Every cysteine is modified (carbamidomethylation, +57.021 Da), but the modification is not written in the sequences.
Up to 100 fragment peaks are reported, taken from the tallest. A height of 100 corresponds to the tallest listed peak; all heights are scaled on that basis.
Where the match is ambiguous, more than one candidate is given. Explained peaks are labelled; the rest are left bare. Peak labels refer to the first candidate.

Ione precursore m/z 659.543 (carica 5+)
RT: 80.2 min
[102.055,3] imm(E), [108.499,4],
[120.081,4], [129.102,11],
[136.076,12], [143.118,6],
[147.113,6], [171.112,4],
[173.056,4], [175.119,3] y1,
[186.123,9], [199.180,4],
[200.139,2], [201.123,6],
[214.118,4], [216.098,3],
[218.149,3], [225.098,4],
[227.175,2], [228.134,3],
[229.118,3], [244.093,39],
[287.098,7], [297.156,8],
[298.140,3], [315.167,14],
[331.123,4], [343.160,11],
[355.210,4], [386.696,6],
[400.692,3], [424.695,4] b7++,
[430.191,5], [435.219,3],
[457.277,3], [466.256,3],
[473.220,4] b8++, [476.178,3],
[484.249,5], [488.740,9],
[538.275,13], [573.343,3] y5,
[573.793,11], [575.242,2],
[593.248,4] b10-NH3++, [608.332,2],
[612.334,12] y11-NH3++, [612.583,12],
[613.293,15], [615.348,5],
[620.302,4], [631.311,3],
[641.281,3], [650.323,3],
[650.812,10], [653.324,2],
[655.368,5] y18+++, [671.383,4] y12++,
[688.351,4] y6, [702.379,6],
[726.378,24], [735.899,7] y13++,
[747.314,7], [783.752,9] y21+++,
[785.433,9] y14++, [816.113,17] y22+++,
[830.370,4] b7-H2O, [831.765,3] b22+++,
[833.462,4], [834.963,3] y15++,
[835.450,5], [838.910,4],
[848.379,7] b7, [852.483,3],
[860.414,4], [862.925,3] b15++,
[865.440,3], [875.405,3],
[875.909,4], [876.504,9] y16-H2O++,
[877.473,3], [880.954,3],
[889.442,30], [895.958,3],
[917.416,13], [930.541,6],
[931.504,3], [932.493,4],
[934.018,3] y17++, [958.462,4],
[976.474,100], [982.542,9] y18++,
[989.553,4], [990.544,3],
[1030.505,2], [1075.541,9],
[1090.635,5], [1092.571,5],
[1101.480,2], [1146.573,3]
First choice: SDKKEEMPPCKPPTVVETRPSVLDADIVR
How sure: high
PTMs: only the fixed ones | Elemental formula: C141H237N39O47S2 | Monoisotopic mass: 3292.6795 Da | Matched intensity: 18% | Bond coverage: 12 of 28 | Precursor neutral mass: 3292.679 Da | Residues the ladder does not order: S1-M7, P9-K11, P13-T14, T18-V22, A25-V28

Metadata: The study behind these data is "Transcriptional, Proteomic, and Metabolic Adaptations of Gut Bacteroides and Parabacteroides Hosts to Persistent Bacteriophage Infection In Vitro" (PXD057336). Enzyme used for proteolysis: trypsin. The fragmentation method was HCD, and the measurements were made on Orbitrap Exploris 480.